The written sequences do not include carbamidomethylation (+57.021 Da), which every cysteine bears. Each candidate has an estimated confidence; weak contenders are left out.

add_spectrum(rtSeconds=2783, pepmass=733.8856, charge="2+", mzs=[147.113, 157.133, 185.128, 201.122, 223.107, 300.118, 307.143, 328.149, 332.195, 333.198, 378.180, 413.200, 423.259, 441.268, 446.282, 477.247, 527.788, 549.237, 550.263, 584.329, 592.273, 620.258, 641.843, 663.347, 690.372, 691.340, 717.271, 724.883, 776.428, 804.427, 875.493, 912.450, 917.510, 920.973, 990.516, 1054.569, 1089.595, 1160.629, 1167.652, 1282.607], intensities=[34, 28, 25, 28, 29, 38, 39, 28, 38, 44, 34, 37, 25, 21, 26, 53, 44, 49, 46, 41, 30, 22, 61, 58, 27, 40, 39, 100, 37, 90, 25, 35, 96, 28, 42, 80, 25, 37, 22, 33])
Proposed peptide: SPDLHLLVDVACK
Conf.: 99%
Close rivals: none found
PTMs: only the fixed ones; Formula: C64H107N17O20S; Error: -2.2 ppm; Bonds covered: 12 of 12; Stretches of unproven order: none
Assignments:
y1: 147.113
b3: 300.118
y2: 307.143
y3: 378.180
b4: 413.200
LLVD internal: 441.268
y4: 477.247
y9++: 527.788
b5: 550.263
y10++: 584.329
y5: 592.273
y11++: 641.843
b6: 663.347
y12++: 690.372
y6: 691.340
precursor-H2O++: 724.883
b7: 776.428
y7: 804.427
b8: 875.493
y8: 917.510
b9: 990.516
y9: 1054.569
b10: 1089.595
b11: 1160.629
y10: 1167.652

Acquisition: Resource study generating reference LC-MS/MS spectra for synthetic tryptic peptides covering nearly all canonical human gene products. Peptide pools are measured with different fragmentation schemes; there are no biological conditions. Sample conditions: run type: standard. Fragmentation = HCD. The peptides are synthetic standards.